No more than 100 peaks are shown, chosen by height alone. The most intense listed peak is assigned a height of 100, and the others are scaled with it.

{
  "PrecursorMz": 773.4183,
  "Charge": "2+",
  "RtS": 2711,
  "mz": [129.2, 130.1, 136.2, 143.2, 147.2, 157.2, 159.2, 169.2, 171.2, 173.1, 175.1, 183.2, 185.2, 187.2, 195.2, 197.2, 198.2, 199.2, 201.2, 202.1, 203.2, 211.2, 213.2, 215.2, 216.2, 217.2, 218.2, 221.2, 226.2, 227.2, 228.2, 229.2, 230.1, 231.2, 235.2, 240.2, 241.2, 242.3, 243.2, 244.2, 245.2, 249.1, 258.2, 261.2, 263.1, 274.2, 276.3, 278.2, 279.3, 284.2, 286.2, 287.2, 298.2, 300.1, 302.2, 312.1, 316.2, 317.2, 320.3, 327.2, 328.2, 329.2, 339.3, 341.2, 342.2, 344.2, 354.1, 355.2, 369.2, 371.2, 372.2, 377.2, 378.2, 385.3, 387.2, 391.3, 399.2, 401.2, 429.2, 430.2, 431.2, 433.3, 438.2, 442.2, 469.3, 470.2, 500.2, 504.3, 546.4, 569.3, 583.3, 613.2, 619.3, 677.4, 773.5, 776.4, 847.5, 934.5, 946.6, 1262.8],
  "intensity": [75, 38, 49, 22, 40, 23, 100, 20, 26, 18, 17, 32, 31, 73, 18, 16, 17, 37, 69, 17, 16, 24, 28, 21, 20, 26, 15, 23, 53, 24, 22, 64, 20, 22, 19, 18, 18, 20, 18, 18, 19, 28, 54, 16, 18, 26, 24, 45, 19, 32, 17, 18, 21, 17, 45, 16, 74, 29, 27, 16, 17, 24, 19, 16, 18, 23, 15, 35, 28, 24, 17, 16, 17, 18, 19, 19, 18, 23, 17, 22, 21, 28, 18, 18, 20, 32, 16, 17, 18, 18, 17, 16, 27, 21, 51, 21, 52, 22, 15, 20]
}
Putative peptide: IGISNDVAVMLSQAK
Conf.: fairly high
Precursor error: -0.8 ppm
Matched intensity: 17%
Observed mass: 1544.822 Da
Residues the ladder does not order: I1-G2, N5-D6, S12-A14
Annotated peaks: 129.2 y1-H2O; 143.2 a2; 147.2 y1; 171.2 b2; 284.2 b3; 328.2 y3-H2O; 329.2 y3-NH3; 371.2 b4; 433.3 y4; 546.4 y5; 583.3 b6-NH3; 677.4 y6; 776.4 y7; 847.5 y8; 946.6 y9; 1262.8 y12

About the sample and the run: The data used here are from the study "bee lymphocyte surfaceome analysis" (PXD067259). Sample source (organism): Apis mellifera. The sample: material: hemocytes; extract: cell-surface tryptic shaving peptides. The peptides come from proteins digested with trypsin. Which instrument and fragmentation? Orbitrap Exploris 240 and HCD. Fragment masses are of low resolution, good to about 0.5 m/z.